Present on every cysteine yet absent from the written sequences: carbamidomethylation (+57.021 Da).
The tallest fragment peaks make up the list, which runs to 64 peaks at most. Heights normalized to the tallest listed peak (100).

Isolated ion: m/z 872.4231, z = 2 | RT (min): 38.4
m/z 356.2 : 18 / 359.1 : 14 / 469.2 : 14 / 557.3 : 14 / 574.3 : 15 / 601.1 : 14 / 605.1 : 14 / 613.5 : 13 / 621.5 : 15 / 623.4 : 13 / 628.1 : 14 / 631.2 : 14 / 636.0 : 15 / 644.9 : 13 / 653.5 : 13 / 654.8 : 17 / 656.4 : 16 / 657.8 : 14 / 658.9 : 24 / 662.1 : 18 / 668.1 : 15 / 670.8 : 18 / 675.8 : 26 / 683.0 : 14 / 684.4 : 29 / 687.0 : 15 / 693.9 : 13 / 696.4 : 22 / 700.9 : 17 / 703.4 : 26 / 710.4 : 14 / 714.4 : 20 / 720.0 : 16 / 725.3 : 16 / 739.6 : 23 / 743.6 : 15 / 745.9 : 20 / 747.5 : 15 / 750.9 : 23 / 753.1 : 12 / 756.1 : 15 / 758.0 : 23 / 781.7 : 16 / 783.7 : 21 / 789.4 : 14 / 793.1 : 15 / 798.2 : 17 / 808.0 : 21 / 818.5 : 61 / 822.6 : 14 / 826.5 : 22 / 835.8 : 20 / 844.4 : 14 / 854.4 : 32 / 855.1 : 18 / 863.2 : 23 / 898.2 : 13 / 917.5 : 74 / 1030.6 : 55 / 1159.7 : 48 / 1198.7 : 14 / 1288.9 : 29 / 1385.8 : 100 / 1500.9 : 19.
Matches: {"SGVDPEEIVDELQGTR": "near certain, 99%"}
Modified residues: none
Elemental formula: C72H118N20O30
Monoisotopic mass: 1742.8323 Da
Precursor error: -0.4 ppm
Bond coverage: 9 of 15
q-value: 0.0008
Neutral mass: 1742.832 Da
Stretches of unproven order: S1-V3, L12-R16
Peak identities: y5 574.3 | y6 703.4 | y7 818.5 | y8 917.5 | y9 1030.6 | y10 1159.7 | y11 1288.9 | y11²⁺ 644.9 | y12 1385.8 | y13 1500.9 | b4 359.1 | b7 714.4 | b7-H2O 696.4 | a6 or y5-NH3 557.3

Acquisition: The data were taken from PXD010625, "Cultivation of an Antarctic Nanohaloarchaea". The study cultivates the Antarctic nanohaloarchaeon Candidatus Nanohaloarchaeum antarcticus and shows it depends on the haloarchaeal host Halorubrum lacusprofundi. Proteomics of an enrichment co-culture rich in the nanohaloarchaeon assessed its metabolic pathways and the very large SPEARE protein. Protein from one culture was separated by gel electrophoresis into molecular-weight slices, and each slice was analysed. Protease used: trypsin. What were the spectra measured on? Orbitrap Fusion Lumos. Fragments were measured at unit resolution, so match them within 0.5 m/z.